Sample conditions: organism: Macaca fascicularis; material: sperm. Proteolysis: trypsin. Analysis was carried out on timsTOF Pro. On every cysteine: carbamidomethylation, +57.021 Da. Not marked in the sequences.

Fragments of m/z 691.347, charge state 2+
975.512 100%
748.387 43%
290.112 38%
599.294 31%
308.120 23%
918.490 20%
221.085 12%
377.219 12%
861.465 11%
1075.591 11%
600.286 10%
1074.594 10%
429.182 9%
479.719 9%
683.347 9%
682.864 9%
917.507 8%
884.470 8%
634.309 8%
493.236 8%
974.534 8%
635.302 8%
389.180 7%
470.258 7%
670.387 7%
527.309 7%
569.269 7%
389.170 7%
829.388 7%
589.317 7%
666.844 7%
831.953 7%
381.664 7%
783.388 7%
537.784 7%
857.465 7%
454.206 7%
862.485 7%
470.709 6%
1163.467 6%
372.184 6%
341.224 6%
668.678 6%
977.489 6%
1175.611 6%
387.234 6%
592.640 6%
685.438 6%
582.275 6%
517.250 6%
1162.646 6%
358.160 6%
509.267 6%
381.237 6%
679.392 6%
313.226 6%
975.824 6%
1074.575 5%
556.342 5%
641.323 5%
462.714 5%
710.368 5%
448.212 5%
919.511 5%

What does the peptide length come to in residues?
Residue count: 13.

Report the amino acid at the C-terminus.
Lysine (K).

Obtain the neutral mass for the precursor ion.
The m/z less the proton mass (1.00728), all multiplied by 2, is 1380.679 Da.

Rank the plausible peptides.
#1 GYSVGGLLQ[Deamidated]EVMK, 95%

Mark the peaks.
290.112 = b3-18 | 308.120 = b3 | 358.160 = Q[Deamidated]EV internal | 377.219 = y3 | 389.180 = b4-18 | 537.784 = y10(2+) | 634.309 = b7 | 635.302 = y5 | 748.387 = y6 | 861.465 = y7 | 918.490 = y8 | 975.512 = y9 | 1074.594 = y10 | 1075.591 = y10+i

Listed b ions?
b3 and b7.

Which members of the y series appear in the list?
y3, y5, y6, y7, y8, y9 and y10.